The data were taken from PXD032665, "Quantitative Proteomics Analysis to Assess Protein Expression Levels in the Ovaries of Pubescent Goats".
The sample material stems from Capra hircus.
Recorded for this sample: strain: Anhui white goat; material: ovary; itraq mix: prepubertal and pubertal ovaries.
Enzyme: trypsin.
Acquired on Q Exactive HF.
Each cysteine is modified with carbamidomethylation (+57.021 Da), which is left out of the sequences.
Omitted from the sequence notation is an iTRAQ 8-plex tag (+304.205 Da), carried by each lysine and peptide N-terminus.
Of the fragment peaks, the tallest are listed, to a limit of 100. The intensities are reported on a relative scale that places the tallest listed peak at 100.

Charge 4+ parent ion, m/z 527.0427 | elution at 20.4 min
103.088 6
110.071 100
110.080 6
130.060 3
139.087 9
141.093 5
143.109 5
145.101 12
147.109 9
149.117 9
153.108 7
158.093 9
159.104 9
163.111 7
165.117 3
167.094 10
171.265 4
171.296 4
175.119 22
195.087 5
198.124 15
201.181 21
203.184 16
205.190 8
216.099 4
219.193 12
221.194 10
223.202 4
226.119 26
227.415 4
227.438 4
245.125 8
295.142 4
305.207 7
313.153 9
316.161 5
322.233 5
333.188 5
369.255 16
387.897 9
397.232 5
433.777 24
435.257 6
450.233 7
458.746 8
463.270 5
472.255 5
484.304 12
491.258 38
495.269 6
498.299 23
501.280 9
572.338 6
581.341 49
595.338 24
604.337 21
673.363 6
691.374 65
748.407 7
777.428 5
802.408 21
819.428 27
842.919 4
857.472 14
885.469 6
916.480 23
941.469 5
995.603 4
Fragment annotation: y1 +R = 175.119; y3 +AS = 333.188; y5 +GT = 491.258; y6 +L = 604.337; y7 +S = 691.374; y8 +Q = 819.428; y9 +P = 916.480; y9++ = 458.746; b1++ +K = 369.255; b2++ +E = 433.777; b3 +E = 995.603; b3++ = 498.299; b5++ +GH = 595.338; b5+++ = 397.232; b8+++ +PQS = 501.280; y1-NH3 = 158.093; y2-NH3 = 245.125; y3-NH3 = 316.161; y7-H2O = 673.363; y8-NH3 = 802.408; y9-NH3++ = 450.233; int GH-CO = 167.094; int GH = 195.087; int PQ-CO = 198.124; int QS = 216.099; int PQ = 226.119; int PQS-H2O = 295.142; int PQS = 313.153; imm H = 110.071
Peptide: KEEGHPQSLGTASR (99%)
Molecular formula: C75[13C]14H149N27[15N]2O29
Calculated mass: 2104.1486 Da
Share of listed intensity explained: 62%
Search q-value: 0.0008
Neutral mass: 2104.142 Da